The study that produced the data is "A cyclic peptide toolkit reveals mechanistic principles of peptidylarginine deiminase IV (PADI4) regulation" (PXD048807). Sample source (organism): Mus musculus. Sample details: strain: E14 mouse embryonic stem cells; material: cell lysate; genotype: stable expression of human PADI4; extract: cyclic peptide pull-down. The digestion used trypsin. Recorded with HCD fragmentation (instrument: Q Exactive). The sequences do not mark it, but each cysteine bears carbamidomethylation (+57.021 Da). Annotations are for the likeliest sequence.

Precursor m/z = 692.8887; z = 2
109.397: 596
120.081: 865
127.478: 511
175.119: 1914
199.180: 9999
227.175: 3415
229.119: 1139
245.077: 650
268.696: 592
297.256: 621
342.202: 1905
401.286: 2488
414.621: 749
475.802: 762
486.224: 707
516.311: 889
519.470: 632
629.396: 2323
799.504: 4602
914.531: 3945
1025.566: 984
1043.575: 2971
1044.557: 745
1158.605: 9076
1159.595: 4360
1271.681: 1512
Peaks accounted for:
* 175.119 = y1
* 199.180 = a2
* 227.175 = b2
* 229.119 = internal LD
* 245.077 = internal DE
* 342.202 = b3
* 401.286 = y3
* 516.311 = y4
* 629.396 = y5
* 799.504 = y7
* 914.531 = y8
* 1025.566 = y9-H2O
* 1043.575 = y9
* 1158.605 = y10
* 1271.681 = y11
Putative peptide: ILDEDGLLDLIR
Probability correct: 0.99
Modifications: none
Formula: C61H105N15O21
Calculated monoisotopic mass: 1383.7609 Da
Share of listed intensity explained: 81%
Backbone bonds with an ion: 9 of 11
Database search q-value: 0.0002
Source protein: Replication factor C subunit 1 (Rfc1, P35601)
Protein's organism: Mus musculus
Observed mass: 1383.763 Da
Stretches of unproven order: G6-L7